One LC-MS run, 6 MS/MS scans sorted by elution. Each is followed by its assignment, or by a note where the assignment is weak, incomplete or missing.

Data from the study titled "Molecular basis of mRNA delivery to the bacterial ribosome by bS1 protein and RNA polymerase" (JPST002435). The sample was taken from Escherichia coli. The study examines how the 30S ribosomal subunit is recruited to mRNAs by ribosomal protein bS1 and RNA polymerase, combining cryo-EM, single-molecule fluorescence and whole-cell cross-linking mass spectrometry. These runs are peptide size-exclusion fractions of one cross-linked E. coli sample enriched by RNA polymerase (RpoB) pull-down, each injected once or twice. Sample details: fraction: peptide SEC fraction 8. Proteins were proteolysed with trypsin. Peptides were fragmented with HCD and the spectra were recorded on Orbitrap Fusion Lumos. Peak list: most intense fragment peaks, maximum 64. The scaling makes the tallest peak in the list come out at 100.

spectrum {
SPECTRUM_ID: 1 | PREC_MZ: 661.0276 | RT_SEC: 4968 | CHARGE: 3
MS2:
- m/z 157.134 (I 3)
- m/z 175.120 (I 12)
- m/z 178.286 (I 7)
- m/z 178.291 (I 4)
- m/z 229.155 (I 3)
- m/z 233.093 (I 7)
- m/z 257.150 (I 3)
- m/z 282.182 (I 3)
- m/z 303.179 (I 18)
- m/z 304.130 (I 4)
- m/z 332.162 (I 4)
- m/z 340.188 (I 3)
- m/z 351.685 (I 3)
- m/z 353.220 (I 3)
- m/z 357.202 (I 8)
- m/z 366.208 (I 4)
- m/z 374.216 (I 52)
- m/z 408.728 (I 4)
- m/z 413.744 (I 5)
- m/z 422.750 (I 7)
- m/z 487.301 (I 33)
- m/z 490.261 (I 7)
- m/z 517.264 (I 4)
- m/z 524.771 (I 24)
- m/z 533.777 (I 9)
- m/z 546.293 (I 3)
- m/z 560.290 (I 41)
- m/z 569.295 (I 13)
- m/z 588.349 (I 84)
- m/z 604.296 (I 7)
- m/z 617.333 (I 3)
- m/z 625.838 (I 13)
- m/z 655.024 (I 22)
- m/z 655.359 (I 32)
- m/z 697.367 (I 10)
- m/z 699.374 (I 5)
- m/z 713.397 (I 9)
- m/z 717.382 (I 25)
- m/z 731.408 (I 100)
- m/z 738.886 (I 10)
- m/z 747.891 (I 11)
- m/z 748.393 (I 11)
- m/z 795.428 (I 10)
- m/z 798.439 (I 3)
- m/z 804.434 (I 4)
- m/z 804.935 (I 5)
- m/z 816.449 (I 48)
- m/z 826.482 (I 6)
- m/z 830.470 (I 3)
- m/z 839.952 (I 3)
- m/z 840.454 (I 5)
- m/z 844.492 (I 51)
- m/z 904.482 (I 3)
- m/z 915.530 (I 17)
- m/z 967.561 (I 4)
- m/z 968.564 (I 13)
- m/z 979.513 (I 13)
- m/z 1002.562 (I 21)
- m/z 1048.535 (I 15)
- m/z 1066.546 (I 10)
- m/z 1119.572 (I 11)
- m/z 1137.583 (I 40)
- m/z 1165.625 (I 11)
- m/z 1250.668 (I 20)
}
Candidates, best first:
1) KSTAESIVYSALE(me)TLAQR [0.90]
Bonds covered: 13 of 17 | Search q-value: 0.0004 | Protein: Small ribosomal subunit protein uS7 (rpsG, P66607) | Location: 36-53 | Organism: Escherichia coli
Matched peaks: 175.120 [y1]; 303.179 [y2]; 374.216 [y3]; 487.301 [y4]; 588.349 [y5]; 731.408 [y6]; 366.208 [y6^2]; 844.492 [y7]; 422.750 [y7^2]; 915.530 [y8]; 1002.562 [y9]; 1165.625 [y10]; 517.264 [b5]; 604.296 [b6]; 717.382 [b7]; 816.449 [b8]; 408.728 [b8^2]; 979.513 [b9]; 490.261 [b9^2]; 1066.546 [b10]; 533.777 [b10^2]; 1137.583 [b11]; 569.295 [b11^2]; 1250.668 [b12]; 625.838 [b12^2]; 697.367 [b13^2]; 747.891 [b14^2]; 804.434 [b15^2]; 839.952 [b16^2]; 713.397 [y6-18]; 357.202 [y6-18^2]; 826.482 [y7-18]; 413.744 [y7-18^2]; 699.374 [b7-18]; 798.439 [b8-18]; 1048.535 [b10-18]; 524.771 [b10-18^2]; 1119.572 [b11-18]; 560.290 [b11-18^2]; 738.886 [b14-18^2]; 795.428 [b15-18^2]; 655.024 [parent-18^3]; 655.359 [parent-17^3]; 229.155 [int(LE(me)-28)]; 257.150 [int(LE(me))]; 748.393 [b14^2 iso1]; 804.935 [b15^2 iso1]; 840.454 [b16^2 iso1]

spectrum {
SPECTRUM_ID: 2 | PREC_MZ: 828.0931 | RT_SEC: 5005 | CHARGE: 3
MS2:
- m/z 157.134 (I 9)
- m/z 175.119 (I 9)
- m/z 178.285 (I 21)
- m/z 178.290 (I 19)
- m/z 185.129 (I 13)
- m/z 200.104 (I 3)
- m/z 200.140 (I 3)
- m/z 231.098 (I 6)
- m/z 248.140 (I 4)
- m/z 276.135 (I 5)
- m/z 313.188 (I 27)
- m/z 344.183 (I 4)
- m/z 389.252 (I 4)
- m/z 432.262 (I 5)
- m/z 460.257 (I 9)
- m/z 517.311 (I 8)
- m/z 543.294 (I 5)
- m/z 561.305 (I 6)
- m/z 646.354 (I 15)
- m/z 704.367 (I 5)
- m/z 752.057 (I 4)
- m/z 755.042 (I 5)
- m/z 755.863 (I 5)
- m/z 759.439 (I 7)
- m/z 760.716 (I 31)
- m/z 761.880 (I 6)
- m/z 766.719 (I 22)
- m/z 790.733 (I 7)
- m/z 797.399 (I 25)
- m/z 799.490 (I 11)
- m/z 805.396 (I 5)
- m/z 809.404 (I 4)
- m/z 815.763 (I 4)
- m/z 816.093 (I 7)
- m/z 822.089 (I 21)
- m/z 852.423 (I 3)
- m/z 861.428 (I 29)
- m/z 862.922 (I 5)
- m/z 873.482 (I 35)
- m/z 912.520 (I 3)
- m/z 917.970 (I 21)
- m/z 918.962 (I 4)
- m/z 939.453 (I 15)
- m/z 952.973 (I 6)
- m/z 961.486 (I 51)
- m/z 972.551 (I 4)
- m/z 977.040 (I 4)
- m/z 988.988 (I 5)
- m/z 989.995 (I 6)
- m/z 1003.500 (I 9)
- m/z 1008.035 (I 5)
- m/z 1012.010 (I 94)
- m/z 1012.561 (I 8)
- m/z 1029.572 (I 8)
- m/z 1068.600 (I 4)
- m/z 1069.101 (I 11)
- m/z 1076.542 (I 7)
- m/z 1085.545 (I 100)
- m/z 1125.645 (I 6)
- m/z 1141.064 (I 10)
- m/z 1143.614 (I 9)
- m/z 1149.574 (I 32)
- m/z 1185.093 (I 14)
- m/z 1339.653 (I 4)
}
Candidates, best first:
1) LAQFTSLQADLENGVNLEQTIR plus a sodium ion in place of a proton (+21.982 Da), site not determined [0.90]
Protein: Formate acetyltransferase 1 (pflB, P09373) | Location: 198-219 | Organism: Escherichia coli
Matched peaks: 175.119 [y1]; 389.252 [y3]; 517.311 [y4]; 646.354 [y5]; 759.439 [y6]; 873.482 [y7]; 972.551 [y8]; 1029.572 [y9]; 1143.614 [y10]; 704.367 [y12^2]; 761.880 [y13^2]; 797.399 [y14^2]; 861.428 [y15^2]; 917.970 [y16^2]; 961.486 [y17^2]; 1012.010 [y18^2]; 1085.545 [y19^2]; 1149.574 [y20^2]; 766.719 [y20^3]; 1185.093 [y21^2]; 185.129 [b2]; 313.188 [b3]; 460.257 [b4]; 561.305 [b5]; 1339.653 [b12]; 852.423 [y15-18^2]; 952.973 [y17-17^2]; 1003.500 [y18-17^2]; 1076.542 [y19-18^2]; 1141.064 [y20-17^2]; 543.294 [b5-18]; 157.134 [a2]; 432.262 [a4]; 822.089 [parent-18^3]; 200.104 [int(AQ)]; 248.140 [int(QF-28)]; 276.135 [int(QF)]

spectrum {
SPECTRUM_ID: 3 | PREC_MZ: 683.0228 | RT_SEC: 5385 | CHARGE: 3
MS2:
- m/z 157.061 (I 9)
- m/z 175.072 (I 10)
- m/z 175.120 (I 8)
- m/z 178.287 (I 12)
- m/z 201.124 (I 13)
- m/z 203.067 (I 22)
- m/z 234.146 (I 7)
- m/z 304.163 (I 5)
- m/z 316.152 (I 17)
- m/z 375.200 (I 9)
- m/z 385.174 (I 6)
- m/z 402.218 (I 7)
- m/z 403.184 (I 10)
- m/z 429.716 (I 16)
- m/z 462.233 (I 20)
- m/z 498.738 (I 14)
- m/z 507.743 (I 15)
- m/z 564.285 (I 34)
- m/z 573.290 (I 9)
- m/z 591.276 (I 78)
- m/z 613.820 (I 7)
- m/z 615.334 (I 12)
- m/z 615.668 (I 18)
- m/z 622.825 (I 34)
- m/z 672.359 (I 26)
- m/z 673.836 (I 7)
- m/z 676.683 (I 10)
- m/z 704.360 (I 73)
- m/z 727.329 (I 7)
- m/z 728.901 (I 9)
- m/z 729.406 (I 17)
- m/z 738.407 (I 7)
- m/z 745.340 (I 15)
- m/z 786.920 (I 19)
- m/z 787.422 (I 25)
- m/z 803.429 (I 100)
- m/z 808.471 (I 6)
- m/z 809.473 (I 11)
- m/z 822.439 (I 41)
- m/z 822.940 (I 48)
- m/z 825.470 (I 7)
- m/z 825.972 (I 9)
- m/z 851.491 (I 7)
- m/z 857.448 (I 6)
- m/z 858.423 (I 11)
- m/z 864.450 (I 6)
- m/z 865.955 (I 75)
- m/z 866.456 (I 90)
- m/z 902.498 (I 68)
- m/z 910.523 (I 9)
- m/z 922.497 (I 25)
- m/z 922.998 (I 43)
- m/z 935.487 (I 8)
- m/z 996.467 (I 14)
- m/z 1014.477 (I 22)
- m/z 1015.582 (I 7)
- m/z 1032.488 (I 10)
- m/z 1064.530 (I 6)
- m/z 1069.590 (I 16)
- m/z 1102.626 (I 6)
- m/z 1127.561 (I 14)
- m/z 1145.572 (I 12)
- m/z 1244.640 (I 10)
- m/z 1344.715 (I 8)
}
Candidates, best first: no peptide assigned

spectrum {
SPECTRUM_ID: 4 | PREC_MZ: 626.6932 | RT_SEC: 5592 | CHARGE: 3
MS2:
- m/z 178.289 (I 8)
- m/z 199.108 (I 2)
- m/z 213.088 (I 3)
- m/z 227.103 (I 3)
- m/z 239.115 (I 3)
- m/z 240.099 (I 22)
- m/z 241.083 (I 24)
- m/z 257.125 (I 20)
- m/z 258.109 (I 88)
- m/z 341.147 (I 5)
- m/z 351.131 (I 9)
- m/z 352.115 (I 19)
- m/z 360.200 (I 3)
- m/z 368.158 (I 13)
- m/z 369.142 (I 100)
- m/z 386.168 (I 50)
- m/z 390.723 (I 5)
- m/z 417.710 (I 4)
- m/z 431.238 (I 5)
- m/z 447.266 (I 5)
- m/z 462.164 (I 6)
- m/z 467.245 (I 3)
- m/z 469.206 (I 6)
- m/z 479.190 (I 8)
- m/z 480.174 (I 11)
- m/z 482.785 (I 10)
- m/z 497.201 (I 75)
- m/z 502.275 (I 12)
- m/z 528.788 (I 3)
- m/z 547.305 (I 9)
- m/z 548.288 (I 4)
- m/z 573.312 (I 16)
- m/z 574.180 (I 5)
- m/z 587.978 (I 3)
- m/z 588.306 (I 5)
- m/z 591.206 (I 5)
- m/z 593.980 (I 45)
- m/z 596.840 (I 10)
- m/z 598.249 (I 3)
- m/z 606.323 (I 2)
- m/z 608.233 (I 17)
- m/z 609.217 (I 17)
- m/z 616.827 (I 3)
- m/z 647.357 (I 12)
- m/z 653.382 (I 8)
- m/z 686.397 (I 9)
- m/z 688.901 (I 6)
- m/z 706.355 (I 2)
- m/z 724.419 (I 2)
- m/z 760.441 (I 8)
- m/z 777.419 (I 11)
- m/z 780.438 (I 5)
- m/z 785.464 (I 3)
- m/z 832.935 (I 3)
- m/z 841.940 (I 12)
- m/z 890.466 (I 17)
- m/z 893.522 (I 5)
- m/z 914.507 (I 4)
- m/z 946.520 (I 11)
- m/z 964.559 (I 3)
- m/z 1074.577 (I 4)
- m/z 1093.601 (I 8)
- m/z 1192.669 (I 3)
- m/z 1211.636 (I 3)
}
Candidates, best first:
1) RAE(-h2o)LEAKLAEVLAAANAR [0.45]
2) RAELE(-h2o)AKLAEVLAAANAR [0.45]
3) none of these [0.10]
Protein: Large ribosomal subunit protein bL9 (rplI, P0A7R3) | Location: 51-68 | Organism: Escherichia coli
Matched peaks, assuming the first: 360.200 [y3]; 431.238 [y4]; 502.275 [y5]; 573.312 [y6]; 686.397 [y7]; 785.464 [y8]; 914.507 [y9]; 780.438 [b7]; 390.723 [b7^2]; 893.522 [b8]; 447.266 [b8^2]; 964.559 [b9]; 482.785 [b9^2]; 1093.601 [b10]; 547.305 [b10^2]; 1192.669 [b11]; 596.840 [b11^2]; 653.382 [b12^2]; 688.901 [b13^2]; 724.419 [b14^2]

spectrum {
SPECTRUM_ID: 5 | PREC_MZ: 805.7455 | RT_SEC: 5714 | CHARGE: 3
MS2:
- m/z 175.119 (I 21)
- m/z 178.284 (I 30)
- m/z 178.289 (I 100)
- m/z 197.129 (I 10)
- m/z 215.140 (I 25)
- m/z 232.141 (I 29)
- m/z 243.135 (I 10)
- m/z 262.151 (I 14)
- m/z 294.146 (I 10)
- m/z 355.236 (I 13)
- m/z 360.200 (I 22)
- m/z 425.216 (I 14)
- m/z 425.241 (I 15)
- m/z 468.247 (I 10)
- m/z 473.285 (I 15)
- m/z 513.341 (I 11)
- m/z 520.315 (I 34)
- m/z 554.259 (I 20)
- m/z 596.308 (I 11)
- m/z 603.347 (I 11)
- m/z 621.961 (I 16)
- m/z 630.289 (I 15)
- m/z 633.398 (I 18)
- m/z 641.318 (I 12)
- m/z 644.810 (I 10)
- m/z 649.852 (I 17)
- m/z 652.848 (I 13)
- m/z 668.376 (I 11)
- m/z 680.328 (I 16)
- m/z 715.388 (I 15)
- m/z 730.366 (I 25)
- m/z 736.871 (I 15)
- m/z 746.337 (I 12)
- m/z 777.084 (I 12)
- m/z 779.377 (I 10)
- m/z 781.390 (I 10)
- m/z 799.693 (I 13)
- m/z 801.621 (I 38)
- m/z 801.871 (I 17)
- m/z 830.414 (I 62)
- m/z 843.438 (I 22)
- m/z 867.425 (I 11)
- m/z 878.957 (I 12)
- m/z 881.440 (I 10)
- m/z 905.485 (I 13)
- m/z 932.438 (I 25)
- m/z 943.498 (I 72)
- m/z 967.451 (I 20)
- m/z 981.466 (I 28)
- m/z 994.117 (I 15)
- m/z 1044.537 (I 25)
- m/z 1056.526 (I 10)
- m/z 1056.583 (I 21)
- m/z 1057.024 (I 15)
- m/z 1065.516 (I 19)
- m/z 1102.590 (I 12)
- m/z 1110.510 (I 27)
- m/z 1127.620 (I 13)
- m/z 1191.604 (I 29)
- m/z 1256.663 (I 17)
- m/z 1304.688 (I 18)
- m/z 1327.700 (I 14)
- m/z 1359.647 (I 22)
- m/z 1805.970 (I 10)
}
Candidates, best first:
1) EISLSEAPNFAEAIIN(deam)NQIQGR [0.98]
Bonds covered: 14 of 21 | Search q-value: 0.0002 | Protein: Probable acrylyl-CoA reductase AcuI (acuI, P26646) | Location: 297-318 | Organism: Escherichia coli
Matched peaks: 175.119 [y1]; 232.141 [y2]; 360.200 [y3]; 473.285 [y4]; 715.388 [y6]; 830.414 [y7]; 943.498 [y8]; 1056.583 [y9]; 1127.620 [y10]; 1256.663 [y11]; 1327.700 [y12]; 843.438 [y15^2]; 878.957 [y16^2]; 243.135 [b2]; 730.366 [b7]; 1359.647 [b13]; 425.241 [b4-18]; 641.318 [b6-18]; 215.140 [a2]; 630.289 [int(PNFAEA)]

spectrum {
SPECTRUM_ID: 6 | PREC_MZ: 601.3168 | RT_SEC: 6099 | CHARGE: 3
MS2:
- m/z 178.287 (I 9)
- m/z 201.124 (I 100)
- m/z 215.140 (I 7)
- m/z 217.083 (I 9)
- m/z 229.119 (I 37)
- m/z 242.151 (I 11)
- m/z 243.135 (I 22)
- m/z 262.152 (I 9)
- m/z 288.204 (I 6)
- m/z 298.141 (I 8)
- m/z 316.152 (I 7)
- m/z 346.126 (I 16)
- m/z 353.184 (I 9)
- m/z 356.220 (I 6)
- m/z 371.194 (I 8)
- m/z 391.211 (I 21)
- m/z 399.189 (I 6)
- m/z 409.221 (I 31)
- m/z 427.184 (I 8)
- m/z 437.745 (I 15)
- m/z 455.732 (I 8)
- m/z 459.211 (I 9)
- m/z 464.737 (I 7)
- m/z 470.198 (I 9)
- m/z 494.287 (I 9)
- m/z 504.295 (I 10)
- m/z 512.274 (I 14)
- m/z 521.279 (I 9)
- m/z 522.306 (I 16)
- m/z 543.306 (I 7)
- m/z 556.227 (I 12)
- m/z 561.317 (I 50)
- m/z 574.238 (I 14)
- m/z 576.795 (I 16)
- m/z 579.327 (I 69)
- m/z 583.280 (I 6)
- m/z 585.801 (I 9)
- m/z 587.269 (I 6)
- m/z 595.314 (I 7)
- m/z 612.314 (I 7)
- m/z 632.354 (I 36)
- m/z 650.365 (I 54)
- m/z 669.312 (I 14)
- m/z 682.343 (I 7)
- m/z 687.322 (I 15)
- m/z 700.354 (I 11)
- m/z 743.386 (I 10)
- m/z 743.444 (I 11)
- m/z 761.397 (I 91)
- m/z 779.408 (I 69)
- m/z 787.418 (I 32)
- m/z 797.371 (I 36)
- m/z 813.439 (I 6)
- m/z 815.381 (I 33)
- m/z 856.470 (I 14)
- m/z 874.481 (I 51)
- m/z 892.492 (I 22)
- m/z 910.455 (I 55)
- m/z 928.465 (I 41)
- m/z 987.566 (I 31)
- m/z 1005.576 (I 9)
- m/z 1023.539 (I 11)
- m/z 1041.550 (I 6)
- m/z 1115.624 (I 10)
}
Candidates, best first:
1) DLSEELQILE(-h2o)AGLFSR [0.85]
2) none of these [0.15]
Bonds covered: 12 of 15 | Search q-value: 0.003 | Protein: DNA-directed RNA polymerase subunit beta (rpoB, P0A8V4) | Location: 959-974 | Organism: Escherichia coli
Matched peaks: 262.152 [y2]; 409.221 [y3]; 522.306 [y4]; 579.327 [y5]; 650.365 [y6]; 761.397 [y7]; 874.481 [y8]; 437.745 [y8^2]; 987.566 [y9]; 494.287 [y9^2]; 1115.624 [y10]; 787.418 [y14^2]; 229.119 [b2]; 316.152 [b3]; 574.238 [b5]; 687.322 [b6]; 815.381 [b7]; 928.465 [b8]; 1041.550 [b9]; 391.211 [y3-18]; 504.295 [y4-18]; 561.317 [y5-18]; 632.354 [y6-18]; 743.386 [y7-18]; 856.470 [y8-18]; 298.141 [b3-18]; 427.184 [b4-18]; 556.227 [b5-18]; 669.312 [b6-18]; 797.371 [b7-18]; 910.455 [b8-18]; 1023.539 [b9-18]; 201.124 [a2]; 595.314 [parent-18^3]; 215.140 [int(EL-28)]; 217.083 [int(SE)]; 242.151 [int(LQ)]; 243.135 [int(EL)]; 346.126 [int(SEE)]; 353.184 [int(LE(-h2o)AG)]; 371.194 [int(ELQ)]; 459.211 [int(LSEE)]